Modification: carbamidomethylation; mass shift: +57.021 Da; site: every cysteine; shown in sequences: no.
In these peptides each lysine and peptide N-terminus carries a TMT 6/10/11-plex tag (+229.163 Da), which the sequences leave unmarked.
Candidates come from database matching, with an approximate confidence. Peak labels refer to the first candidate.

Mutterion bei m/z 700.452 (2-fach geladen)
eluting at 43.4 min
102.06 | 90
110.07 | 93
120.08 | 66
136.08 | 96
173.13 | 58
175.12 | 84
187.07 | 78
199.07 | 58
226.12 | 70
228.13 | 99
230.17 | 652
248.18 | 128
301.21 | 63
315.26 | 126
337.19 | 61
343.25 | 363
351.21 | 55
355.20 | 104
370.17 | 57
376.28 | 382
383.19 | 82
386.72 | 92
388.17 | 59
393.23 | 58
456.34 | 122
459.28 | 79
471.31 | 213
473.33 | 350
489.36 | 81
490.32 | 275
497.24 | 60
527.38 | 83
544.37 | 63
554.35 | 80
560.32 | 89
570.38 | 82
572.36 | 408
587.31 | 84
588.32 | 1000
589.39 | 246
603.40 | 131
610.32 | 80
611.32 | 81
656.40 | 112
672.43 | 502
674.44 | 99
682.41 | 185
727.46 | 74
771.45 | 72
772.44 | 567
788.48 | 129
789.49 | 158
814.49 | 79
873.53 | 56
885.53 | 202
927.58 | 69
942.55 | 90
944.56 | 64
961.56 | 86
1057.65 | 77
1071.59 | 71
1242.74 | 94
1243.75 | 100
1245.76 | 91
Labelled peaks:
* 376.28 = y1
* 473.33 = y2
* 873.53 = y6
* 944.56 = y7
* 1057.65 = y8
* 343.25 = b1
* 456.34 = b2
* 527.38 = b3
* 727.46 = b5
* 814.49 = b6
* 927.58 = b7
* 393.23 = y5-NH3^2
* 315.26 = a1
* 102.06 = imm E
* 230.17 = intact tag
Top hit: ILAAESLPK
Match confidence: 99%
Modifications: only the fixed ones | Theoretical neutral mass: 1398.8852 Da | Share of listed intensity explained: 27% | Cleavages seen: 7 of 8 | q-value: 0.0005 | Residues whose order the peaks leave open: A4-E5

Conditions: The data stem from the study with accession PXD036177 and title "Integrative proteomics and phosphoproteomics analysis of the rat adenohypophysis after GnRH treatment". Sample from Rattus norvegicus. Conditions of this sample: material: adenohypophysis; multiplexed conditions: negative control and GnRH (gonadorelin) treated. The proteins were cleaved with trypsin. Instrument used: Q Exactive HF. Fragmentation used: HCD.